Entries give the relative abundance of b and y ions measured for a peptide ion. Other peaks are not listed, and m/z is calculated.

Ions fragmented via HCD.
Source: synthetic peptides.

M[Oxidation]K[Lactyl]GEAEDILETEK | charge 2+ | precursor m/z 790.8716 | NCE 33
[147.113] 30 y1
[276.155] 16 y2
[348.159] 59 b2
[377.203] 51 y3
[405.180] 21 b3
[425.168] 9 b7^2+
[506.246] 39 y4
[534.223] 14 b4
[605.260] 3 b5
[619.330] 38 y5
[717.354] 3 y12^2+
[732.414] 22 y6
[847.441] 22 y7
[849.329] 14 b7
[962.414] 10 b8
[976.483] 30 y8
[1047.520] 43 y9
[1176.563] 20 y10
[1233.584] 100 y11
[1433.701] 11 y12

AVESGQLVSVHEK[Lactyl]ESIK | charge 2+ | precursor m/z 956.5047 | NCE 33
[147.113] 41 y1
[171.113] 32 b2
[300.155] 14 b3
[347.229] 12 y3
[387.187] 6 b4
[476.271] 6 y4
[572.267] 11 b6
[676.388] 16 y5
[685.352] 12 b7
[763.415] 8 y13^2+
[784.420] 7 b8
[805.430] 16 y6
[806.931] 16 y14^2+
[942.489] 49 y7
[1041.557] 14 y8
[1128.589] 100 y9
[1227.658] 54 y10
[1340.742] 25 y11
[1525.822] 12 y13
[1612.854] 11 y14

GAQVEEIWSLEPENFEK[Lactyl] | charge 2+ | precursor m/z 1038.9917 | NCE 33
[129.066] 16 b2
[257.124] 46 b3
[356.193] 44 b4
[614.278] 31 b6
[835.383] 100 y6
[964.426] 30 y7
[1077.510] 25 y8
[1350.621] 31 y10

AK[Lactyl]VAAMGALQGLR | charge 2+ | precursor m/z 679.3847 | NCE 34
[175.119] 13 y1
[272.160] 90 b2
[288.203] 3 y2
[345.224] 7 y3
[371.229] 28 b3
[442.266] 8 b4
[473.283] 5 y4
[513.303] 4 b5
[586.367] 7 y5
[657.404] 7 y6
[714.426] 44 y7
[845.466] 40 y8
[916.503] 48 y9
[987.540] 100 y10
[1086.609] 87 y11

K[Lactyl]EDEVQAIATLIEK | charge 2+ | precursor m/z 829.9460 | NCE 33
[147.113] 63 y1
[276.155] 38 y2
[330.166] 100 b2
[389.239] 29 y3
[445.193] 71 b3
[502.324] 29 y4
[574.235] 71 b4
[603.371] 30 y5
[673.304] 16 b5
[674.408] 74 y6
[787.492] 42 y7
[801.362] 16 b6
[858.529] 65 y8
[872.400] 16 b7
[986.588] 84 y9
[1085.656] 60 y10
[1214.699] 11 y11
[1329.726] 58 y12
[1458.769] 17 y13

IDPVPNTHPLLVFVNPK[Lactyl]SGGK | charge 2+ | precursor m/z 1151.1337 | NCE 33
[147.113] 8 y1
[204.134] 8 y2
[229.118] 8 b2
[261.156] 23 y3
[326.171] 22 b3
[348.188] 46 y4
[425.239] 6 b4
[548.304] 11 y5
[645.357] 100 y6
[759.400] 35 y7
[782.946] 5 y14^2+
[858.468] 9 y8
[874.442] 12 b8
[939.018] 39 y17^2+
[1005.536] 30 y9
[1037.078] 17 y19^2+
[1104.605] 11 y10
[1197.663] 6 b11
[1217.689] 11 y11
[1296.731] 10 b12
[1427.826] 68 y13
[1443.799] 4 b13
[1542.868] 5 b14
[1564.885] 8 y14
[1656.911] 8 b15
[1877.028] 15 y17

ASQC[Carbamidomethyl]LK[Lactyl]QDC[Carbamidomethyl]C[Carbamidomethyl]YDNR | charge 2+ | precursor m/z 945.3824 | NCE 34
[175.119] 100 y1
[287.135] 21 b3
[289.162] 95 y2
[404.189] 15 y3
[567.252] 15 y4
[1002.340] 19 y7

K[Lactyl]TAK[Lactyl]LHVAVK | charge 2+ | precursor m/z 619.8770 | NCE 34
[147.113] 56 y1
[246.181] 21 y2
[302.171] 35 b2
[317.218] 34 y3
[373.208] 32 b3
[412.237] 16 b6^2+
[416.287] 20 y4
[433.777] 3 y7^2+
[461.771] 15 b7^2+
[469.295] 9 y8^2+
[497.290] 17 b8^2+
[519.819] 5 y9^2+
[553.346] 38 y5
[573.324] 11 b4
[666.430] 38 y6
[686.408] 8 b5
[823.467] 23 b6
[866.546] 32 y7
[922.536] 18 b7
[937.583] 100 y8
[993.573] 26 b8
[1038.631] 63 y9
[1092.641] 15 b9

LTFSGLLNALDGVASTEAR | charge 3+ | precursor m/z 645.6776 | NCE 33
[175.119] 13 y1
[215.139] 13 b2
[246.156] 19 y2
[375.199] 6 y3
[476.246] 17 y4
[506.261] 5 b5
[563.278] 57 y5
[619.345] 8 b6
[634.315] 100 y6
[732.429] 11 b7
[733.384] 11 y7
[790.405] 41 y8
[846.472] 7 b8
[905.432] 56 y9
[917.509] 13 b9
[1018.516] 10 y10
[1089.553] 8 y11
[1202.642] 4 b12
[1203.596] 4 y12

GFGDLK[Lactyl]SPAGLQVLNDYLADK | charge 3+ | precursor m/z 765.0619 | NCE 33
[147.113] 21 y1
[205.097] 12 b2
[262.119] 4 b3
[262.140] 25 y2
[333.177] 46 y3
[377.146] 7 b4
[437.719] 3 b8^2+
[446.261] 32 y4
[476.243] 4 y8^2+
[490.230] 13 b5
[501.748] 3 b10^2+
[558.290] 3 b11^2+
[609.324] 34 y5
[671.854] 3 b13^2+
[690.346] 22 b6
[724.351] 28 y6
[758.904] 6 y14^2+
[777.378] 18 b7
[838.394] 88 y7
[902.478] 8 y16^2+
[945.468] 10 b9
[951.478] 100 y8
[1002.489] 47 b10
[1050.547] 56 y9
[1115.573] 18 b11
[1178.605] 19 y10
[1243.632] 21 b12
[1291.689] 2 y11
[1342.700] 7 b13
[1348.711] 6 y12
[1419.748] 2 y13

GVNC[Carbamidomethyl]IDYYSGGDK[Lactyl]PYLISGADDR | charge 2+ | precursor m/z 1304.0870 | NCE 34
[136.074] 13 imm(Y)
[157.097] 10 b2
[175.119] 61 y1
[271.140] 23 b3
[290.146] 100 y2
[405.173] 13 y3
[476.210] 4 y4
[533.231] 23 y5
[620.263] 92 y6
[659.282] 4 b6
[733.348] 43 y7
[846.432] 24 y8
[1009.495] 6 y9
[1106.548] 89 y10
[1306.664] 65 y11
[1421.691] 7 y12
[1478.712] 10 y13
[1535.734] 24 y14
[1622.766] 42 y15
[1785.829] 16 y16
[1948.892] 5 y17

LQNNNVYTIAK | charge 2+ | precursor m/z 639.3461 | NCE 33
[147.113] 100 y1
[218.150] 72 y2
[242.150] 75 b2
[298.176] 6 y5^2+
[331.234] 29 y3
[356.193] 8 b3
[432.282] 48 y4
[470.236] 3 b4
[595.345] 66 y5
[683.347] 9 b6
[694.413] 21 y6
[808.456] 13 y7
[846.410] 5 b7
[922.499] 17 y8
[1036.542] 39 y9

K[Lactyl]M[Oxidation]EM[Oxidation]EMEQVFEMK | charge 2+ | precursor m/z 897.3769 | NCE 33
[147.113] 73 y1
[278.153] 92 y2
[348.159] 89 b2
[407.196] 30 y3
[477.201] 56 b3
[554.264] 100 y4
[624.237] 13 b4
[653.333] 28 y5
[753.279] 13 b5
[781.391] 31 y6
[884.320] 20 b6
[910.434] 38 y7
[1041.474] 30 y8
[1141.421] 12 b8
[1170.517] 33 y9
[1317.552] 25 y10
[1446.595] 18 y11